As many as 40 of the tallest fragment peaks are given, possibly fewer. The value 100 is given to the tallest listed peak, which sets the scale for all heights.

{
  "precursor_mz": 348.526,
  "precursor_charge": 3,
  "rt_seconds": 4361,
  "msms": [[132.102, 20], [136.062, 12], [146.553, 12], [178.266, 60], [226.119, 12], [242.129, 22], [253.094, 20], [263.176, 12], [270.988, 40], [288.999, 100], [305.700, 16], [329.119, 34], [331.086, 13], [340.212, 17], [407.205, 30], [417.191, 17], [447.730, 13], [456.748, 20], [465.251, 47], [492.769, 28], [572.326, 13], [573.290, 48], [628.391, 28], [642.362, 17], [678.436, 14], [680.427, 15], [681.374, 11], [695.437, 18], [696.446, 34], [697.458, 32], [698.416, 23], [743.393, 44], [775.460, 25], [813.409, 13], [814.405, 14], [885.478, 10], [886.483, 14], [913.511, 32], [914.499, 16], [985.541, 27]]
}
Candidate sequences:
#1 DHFRLGSVL, 0.99
Chemical formula: C47H74N14O13
Monoisotopic mass: 1042.5560 Da
Matched intensity: 31%
Bond coverage: 6 of 8
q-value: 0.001
Protein match: CCR4-NOT transcription complex subunit 11 (CNOT11, Q9UKZ1)
Protein positions: 100-108
Measured neutral mass: 1042.556 Da
What each peak is:
c4+: 573.290
c8++: 465.251
c6+: 743.393
b7++: 407.205
z6+: 628.391
z7+: 775.460
y1+: 132.102
b2+: 253.094
c3+: 417.191
b8-H2O++: 447.730
b7+: 813.409

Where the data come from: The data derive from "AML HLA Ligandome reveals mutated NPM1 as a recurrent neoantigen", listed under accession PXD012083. The specimen is from Homo sapiens. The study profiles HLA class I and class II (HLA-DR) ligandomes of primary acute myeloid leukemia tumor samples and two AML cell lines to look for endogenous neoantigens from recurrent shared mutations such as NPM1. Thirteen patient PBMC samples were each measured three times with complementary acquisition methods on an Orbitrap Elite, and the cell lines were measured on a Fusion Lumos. Sample details: clinical group: acute myeloid leukemia; extract: HLA-bound peptides (immunoprecipitation). The peptides under study were measured in the absence of a protease digestion step. Fragmentation method: EThcD.